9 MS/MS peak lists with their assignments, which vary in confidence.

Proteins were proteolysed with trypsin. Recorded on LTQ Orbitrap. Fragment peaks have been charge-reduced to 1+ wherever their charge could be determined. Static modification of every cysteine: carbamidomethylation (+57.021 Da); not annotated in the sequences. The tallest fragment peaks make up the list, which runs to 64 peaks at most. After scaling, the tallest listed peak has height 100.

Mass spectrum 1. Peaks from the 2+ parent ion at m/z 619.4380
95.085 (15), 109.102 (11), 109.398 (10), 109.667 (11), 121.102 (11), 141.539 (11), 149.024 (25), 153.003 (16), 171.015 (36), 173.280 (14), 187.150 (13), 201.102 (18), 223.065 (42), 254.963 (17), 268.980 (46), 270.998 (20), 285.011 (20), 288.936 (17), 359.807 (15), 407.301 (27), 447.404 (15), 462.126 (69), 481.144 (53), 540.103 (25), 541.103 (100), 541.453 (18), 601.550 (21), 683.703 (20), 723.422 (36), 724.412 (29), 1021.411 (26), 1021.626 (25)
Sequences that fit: unassigned

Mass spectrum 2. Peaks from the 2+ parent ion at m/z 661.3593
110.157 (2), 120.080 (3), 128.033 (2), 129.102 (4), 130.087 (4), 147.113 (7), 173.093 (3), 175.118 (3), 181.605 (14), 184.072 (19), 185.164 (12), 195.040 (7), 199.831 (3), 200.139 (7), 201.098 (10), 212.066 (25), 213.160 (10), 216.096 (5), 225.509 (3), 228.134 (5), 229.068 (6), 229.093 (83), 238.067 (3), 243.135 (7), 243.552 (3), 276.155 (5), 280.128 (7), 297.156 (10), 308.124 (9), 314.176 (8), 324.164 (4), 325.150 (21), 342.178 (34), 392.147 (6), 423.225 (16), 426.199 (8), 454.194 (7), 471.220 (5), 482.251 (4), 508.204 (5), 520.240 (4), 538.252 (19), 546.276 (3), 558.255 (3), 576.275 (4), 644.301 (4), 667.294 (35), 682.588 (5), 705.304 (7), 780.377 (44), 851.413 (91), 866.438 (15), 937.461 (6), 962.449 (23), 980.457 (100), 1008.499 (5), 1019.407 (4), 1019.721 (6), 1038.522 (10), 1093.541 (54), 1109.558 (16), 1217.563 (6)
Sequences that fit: {"VLATAFDTTLGGR": "60%"}
Assigned peaks: 175.118 y1+, 866.438 y8+, 1038.522 y10+, 1109.558 y11+, 213.160 b2+, 546.276 y11-H2O++, 185.164 a2+, 120.080 Imm-F

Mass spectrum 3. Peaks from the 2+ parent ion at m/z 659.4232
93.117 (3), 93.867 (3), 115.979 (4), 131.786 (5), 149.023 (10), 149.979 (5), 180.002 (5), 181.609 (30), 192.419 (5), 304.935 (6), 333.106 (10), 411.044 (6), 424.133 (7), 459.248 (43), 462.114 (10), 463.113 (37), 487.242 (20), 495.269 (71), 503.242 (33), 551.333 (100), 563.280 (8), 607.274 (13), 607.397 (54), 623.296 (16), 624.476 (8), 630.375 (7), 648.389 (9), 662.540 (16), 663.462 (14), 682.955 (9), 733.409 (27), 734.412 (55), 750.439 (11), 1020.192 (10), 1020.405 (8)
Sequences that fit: no reliable match

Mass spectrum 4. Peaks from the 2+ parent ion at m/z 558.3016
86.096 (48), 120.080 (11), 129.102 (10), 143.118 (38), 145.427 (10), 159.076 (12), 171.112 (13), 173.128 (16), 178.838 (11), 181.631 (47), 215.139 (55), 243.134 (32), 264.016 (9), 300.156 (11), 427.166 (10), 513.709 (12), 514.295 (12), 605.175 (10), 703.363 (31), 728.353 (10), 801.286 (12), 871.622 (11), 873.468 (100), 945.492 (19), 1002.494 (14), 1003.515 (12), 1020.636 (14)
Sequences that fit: {"LEGLEDALQK": "85%"}
Modifications: none
Bonds covered: 4 of 9
Assigned peaks: 703.363 y6+, 873.468 y8+, 243.134 b2+, 300.156 b3+, 728.353 b7+, 129.102 y1-H2O+, 215.139 a2+, 143.118 internal GL-CO, 171.112 internal GL, 86.096 Imm-L/I

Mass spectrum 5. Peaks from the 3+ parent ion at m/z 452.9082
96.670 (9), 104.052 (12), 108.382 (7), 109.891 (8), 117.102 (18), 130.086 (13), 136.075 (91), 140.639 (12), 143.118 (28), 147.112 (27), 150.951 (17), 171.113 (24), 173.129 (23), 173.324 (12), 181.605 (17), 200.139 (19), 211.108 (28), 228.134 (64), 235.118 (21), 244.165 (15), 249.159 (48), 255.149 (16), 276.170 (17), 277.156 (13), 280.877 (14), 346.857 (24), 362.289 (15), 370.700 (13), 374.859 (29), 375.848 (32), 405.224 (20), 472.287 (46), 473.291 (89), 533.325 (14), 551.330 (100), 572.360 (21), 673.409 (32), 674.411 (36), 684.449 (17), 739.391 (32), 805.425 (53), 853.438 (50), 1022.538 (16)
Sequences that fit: {"VQYLNGMPHAVK": "90%"}
Modifications: none
Bonds covered: 5 of 11
Assigned peaks: 147.112 y1+, 551.330 y5+, 276.170 y5++, 739.391 y7+, 853.438 y8+, 228.134 b2+, 130.086 y1-NH3+, 211.108 b2-NH3+, 200.139 a2+, 405.224 internal PHAV, 104.052 Imm-M, 136.075 Imm-Y

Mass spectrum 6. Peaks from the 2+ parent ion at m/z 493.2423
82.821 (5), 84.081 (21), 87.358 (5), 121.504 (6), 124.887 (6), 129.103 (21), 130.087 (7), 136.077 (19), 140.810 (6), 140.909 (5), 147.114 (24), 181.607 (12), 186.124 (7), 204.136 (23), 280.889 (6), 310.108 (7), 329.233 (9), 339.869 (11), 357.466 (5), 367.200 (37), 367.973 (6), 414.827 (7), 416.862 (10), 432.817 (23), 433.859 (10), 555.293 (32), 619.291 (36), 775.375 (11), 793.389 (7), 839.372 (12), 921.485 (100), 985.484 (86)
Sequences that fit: {"RTVM[Oxidation]DYGK": "90%"}
Modifications: oxidation on M4
Bonds covered: 3 of 7
Assigned peaks: 147.114 y1+, 204.136 y2+, 367.200 y3+, 619.291 b5+, 839.372 b7+, 129.103 y1-H2O+, 130.087 y1-NH3+, 186.124 y2-H2O+, 555.293 b5-CH4SO+, 775.375 b7-CH4SO+, 329.233 a3+, 985.484 precursor+, 84.081 Imm-K-NH3, 136.077 Imm-Y

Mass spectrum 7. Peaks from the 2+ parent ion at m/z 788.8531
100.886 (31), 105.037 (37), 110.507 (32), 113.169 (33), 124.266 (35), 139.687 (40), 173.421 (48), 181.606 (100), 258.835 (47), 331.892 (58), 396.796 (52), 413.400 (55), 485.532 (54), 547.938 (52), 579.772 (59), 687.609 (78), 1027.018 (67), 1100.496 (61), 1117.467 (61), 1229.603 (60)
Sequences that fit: unassigned

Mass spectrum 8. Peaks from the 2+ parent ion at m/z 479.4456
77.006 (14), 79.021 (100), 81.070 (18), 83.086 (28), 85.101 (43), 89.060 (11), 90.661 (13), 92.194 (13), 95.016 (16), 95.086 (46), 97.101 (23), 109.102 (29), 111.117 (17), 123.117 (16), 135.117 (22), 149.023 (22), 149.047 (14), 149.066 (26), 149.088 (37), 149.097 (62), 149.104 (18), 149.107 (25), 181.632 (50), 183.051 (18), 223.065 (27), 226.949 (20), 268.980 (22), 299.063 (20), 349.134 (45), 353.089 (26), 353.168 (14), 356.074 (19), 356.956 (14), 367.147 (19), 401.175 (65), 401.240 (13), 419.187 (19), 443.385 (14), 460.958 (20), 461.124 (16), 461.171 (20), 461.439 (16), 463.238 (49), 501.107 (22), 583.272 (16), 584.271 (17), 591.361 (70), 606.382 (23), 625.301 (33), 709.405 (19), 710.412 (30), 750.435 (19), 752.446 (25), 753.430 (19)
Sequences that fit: not identified

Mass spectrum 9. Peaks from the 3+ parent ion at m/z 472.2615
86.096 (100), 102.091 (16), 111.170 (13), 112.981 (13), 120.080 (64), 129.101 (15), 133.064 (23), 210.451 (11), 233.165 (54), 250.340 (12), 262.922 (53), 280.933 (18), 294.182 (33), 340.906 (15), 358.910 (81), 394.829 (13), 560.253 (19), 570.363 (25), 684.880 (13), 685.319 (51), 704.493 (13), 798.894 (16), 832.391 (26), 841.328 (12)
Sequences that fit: unassigned